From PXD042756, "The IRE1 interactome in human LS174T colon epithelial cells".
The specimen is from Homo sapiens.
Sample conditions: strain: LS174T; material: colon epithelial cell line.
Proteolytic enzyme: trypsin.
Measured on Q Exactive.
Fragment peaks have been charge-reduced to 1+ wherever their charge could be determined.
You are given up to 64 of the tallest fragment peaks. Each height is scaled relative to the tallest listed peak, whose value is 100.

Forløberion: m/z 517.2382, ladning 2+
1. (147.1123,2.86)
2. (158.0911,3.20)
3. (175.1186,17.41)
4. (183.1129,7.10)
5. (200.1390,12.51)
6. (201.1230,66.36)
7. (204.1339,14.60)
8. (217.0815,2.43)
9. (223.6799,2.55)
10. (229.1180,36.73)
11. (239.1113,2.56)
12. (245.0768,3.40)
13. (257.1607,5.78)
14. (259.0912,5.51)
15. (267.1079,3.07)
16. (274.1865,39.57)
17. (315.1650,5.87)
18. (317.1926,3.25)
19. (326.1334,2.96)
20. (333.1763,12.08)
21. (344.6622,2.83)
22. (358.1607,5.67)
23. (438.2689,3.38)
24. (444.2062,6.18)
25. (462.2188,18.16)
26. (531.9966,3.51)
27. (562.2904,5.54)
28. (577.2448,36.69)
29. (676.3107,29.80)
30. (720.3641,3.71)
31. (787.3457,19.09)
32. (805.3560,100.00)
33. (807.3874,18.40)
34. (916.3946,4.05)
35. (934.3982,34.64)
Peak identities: y1 +K (147.1123); y2 +G (204.1339); y3 +E (333.1763); y4 +E (462.2188); y5 +D (577.2448); y6 +V (676.3107); y7 +E (805.3560); y8 +E (934.3982); b2 +VE (229.1180); b3 +E (358.1607); y3-18 (315.1650); y4-18 (444.2062); y7-18 (787.3457); y8-18 (916.3946); a2 (201.1230); int(DE-28) (217.0815); int(DE) (245.0768); int(EE) (259.0912)
Ranking: {"VEEVDEEGK": "firm"}
Modifications: none | Mass error: +0.7 ppm | Bonds covered: 8 of 8 | Neutral mass: 1032.462 Da | Cleavage: one end was not made by the enzyme | Residues the ladder does not order: none